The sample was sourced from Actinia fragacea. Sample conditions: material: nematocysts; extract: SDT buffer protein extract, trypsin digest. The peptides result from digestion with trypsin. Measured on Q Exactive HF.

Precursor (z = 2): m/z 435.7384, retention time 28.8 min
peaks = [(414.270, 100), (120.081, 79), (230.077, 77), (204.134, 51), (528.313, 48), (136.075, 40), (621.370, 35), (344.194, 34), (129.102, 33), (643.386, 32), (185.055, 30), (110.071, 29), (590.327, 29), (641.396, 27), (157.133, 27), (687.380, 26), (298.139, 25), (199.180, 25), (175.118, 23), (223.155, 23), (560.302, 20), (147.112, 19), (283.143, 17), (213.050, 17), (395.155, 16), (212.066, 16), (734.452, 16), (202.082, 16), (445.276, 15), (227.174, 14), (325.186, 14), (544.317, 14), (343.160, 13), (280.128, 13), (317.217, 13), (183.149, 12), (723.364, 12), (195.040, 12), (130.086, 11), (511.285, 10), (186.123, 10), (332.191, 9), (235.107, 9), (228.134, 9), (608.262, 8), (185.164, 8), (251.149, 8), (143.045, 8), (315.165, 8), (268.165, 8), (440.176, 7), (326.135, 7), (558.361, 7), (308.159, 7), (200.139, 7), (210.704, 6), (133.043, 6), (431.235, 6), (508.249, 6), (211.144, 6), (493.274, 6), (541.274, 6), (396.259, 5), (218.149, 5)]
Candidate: DNINPLGK [99%]
Modifications: none
Calculated mass: 869.4607 Da
Error: +1.8 ppm
Intensity explained: 41%
Backbone bonds with an ion: 6 of 7
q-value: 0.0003
From protein: aldehyde dehydrogenase (NAD(+)) (LOC116299278, A0A6P8I715)
Matched peaks: 147.11 [y1]; 204.13 [y2]; 317.22 [y3]; 414.27 [y4]; 528.31 [y5]; 641.40 [y6]; 230.08 [b2]; 343.16 [b3]; 129.10 [y1-H2O]; 130.09 [y1-NH3]; 186.12 [y2-H2O]; 396.26 [y4-H2O]; 511.29 [y5-NH3]; 212.07 [b2-H2O]; 213.05 [b2-NH3]; 326.14 [b3-NH3]; 440.18 [b4-NH3]; 202.08 [a2]; 315.17 [a3]; 268.17 [int. PLG]; 325.19 [int. INP]